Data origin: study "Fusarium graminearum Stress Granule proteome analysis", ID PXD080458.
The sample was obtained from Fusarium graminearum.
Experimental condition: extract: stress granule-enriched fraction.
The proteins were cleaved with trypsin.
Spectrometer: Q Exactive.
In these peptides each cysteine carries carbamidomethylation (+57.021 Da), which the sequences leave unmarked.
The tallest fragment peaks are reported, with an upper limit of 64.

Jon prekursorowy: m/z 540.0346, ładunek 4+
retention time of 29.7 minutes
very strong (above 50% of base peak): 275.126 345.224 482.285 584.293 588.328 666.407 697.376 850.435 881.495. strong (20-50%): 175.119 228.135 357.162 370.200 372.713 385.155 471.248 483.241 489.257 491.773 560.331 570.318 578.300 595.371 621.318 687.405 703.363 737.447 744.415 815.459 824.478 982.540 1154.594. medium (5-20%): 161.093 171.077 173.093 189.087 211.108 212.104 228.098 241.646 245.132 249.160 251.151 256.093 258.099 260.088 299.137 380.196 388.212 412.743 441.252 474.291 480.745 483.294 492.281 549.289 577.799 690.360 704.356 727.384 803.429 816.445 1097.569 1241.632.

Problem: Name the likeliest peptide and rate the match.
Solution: HHLTVVGATSGDTGSAAIHGLR, probability 99%

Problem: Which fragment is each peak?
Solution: y1 +R 175.119, y3 +GL 345.224, y4 +H 482.285, y4^2 241.646, y5 +I 595.371, y6 +A 666.407, y7 +A 737.447, y8 +S 824.478, y8^2 412.743, y9 +G 881.495, y9^2 441.252, y10 +T 982.540, y10^2 491.773, y11 +D 1097.569, y11^2 549.289, y12 +G 1154.594, y12^2 577.799, y13 +S 1241.632, y13^2 621.318, b2 +HH 275.126, b3 +L 388.212, b4 +T 489.257, b4^2 245.132, b5 +V 588.328, b6 +V 687.405, b7 +G 744.415, b7^2 372.713, b8 +A 815.459, b3-H2O 370.200, b4-H2O 471.248, b5-H2O 570.318, a5 560.331, int TS-CO 161.093, int TS-H2O 171.077, int AT 173.093, int TS 189.087, int VGA 228.135, int HL 251.151, int SGD 260.088, y12^2 iso1 578.300

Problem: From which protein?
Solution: Threonine synthase (FG05713.1, A0A098E1W8, Gibberella zeae), residues 216 to 237; number of other genes with the same peptide: 1.

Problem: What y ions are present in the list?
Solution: y1, y3, y4, y5, y6, y7, y8, y9, y10, y11, y12 and y13.

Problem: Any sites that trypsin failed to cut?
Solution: No site was missed.